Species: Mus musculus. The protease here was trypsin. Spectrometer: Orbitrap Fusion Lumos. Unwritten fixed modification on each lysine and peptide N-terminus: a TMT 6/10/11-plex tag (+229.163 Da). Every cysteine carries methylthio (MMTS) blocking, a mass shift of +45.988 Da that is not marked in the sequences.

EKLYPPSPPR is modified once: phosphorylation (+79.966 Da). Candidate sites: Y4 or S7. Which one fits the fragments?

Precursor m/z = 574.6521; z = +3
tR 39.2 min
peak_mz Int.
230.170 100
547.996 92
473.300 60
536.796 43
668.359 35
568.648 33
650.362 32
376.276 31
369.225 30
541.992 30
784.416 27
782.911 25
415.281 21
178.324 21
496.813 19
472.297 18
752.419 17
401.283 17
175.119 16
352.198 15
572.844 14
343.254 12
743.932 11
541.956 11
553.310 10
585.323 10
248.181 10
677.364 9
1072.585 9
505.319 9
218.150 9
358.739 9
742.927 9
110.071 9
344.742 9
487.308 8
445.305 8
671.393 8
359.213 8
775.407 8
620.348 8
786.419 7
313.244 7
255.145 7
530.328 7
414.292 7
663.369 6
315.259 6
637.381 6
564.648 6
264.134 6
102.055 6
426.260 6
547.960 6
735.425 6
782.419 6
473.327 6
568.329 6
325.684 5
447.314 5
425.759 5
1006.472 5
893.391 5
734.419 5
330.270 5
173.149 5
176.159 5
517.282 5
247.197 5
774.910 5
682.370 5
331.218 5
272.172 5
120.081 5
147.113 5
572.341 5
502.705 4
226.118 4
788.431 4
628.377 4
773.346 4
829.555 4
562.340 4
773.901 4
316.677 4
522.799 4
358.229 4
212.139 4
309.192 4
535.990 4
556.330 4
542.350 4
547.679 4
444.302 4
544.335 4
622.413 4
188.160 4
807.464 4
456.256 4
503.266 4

The site is Y4, and the peptide is written EKLY(ph)PPSPPR. When tested against b4^2+ at 536.796, y5 at 553.310 and y6 at 650.362, the placement at Y4 holds and the placement at S7 does not.

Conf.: 99%
Fragment ions:
102.055 → imm(E)
175.119 → y1
230.170 → intact tag
255.145 → y2-17
272.172 → y2
316.677 → y6-18^2+
325.684 → y6^2+
331.218 → a1
352.198 → y3-17
358.739 → b2^2+
359.213 → b1
369.225 → y3
415.281 → b3^2+
456.256 → y4
536.796 → b4^2+
541.992 → parent-98^3+
553.310 → y5
568.648 → parent-18^3+
585.323 → b5^2+
650.362 → y6
668.359 → b7-18^2+
677.364 → b7^2+
682.370 → y9^2+
829.555 → b3
893.391 → y7
1006.472 → y8
1072.585 → b4